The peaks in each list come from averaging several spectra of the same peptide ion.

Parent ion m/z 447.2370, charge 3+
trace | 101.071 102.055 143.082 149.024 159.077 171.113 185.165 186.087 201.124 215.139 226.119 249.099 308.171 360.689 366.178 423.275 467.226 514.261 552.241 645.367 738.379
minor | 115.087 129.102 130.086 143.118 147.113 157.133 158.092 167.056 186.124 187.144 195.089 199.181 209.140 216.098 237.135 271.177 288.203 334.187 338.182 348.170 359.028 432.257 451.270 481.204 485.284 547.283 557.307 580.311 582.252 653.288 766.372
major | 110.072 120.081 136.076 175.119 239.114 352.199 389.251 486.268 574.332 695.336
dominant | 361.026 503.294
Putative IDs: {"ITHVEDAANTLR": "99%"}
Modified residues: none | Explained intensity: 64% | Bonds covered: 10 of 11
Ions assigned: 175.119 is y1; 288.203 is y2; 389.251 is y3; 503.294 is y4; 574.332 is y5; 645.367 is y6; 215.139 is b2; 352.199 is b3; 451.270 is b4; 580.311 is b5; 695.336 is b6; 348.170 is b6^2; 766.372 is b7; 158.092 is y1-NH3; 271.177 is y2-NH3; 186.124 is y3-H2O^2; 485.284 is y4-H2O; 486.268 is y4-NH3; 557.307 is y5-NH3; 334.187 is b3-H2O; 467.226 is b9-H2O^2; 187.144 is a2; 423.275 is a4; 738.379 is a7; 115.087 is int. AA-CO; 143.082 is int. AA; 186.087 is int. AN; 209.140 is int. HV-CO; 216.098 is int. NT; 237.135 is int. HV; 239.114 is int. TH; 338.182 is int. THV; 366.178 is int. HVE; 481.204 is int. HVED; 102.055 is imm(E); 110.072 is imm(H)

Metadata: Organism of origin: Escherichia coli. Fragmentation | HCD.